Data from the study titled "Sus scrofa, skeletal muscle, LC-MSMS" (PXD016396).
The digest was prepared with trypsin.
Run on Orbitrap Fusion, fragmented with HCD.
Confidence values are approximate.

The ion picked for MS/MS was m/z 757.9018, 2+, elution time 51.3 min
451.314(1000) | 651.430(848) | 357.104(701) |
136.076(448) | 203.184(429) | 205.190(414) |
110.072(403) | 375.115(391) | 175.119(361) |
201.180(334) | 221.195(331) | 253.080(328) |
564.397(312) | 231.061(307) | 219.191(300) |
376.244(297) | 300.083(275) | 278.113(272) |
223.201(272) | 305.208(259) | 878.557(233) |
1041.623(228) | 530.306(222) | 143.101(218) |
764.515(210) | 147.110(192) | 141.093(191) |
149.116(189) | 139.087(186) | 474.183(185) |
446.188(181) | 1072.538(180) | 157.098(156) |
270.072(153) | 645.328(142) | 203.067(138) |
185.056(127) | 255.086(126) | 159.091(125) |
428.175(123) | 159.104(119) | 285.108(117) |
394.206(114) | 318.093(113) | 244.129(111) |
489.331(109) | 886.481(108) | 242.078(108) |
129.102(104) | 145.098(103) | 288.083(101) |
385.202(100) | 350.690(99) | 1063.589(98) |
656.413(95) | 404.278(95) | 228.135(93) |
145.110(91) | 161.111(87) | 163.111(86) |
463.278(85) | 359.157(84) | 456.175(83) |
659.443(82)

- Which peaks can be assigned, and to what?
  451.314: y1
564.397: y2
651.430: y3
764.515: y4
878.557: y5
1041.623: y6
231.061: b2
318.093: b3
375.115: b4
474.183: b5
300.083: b3-H2O
357.104: b4-H2O
456.175: b5-H2O
203.067: a2
446.188: a5
244.129: internal SGV
359.157: internal DSGV
136.076: imm(Y)

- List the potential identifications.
  1. DDSGVYNISLK[iTRAQ8plex]: 0.99

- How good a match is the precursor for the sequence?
  Theoretical m/z 757.9038; mass error -2.7 ppm.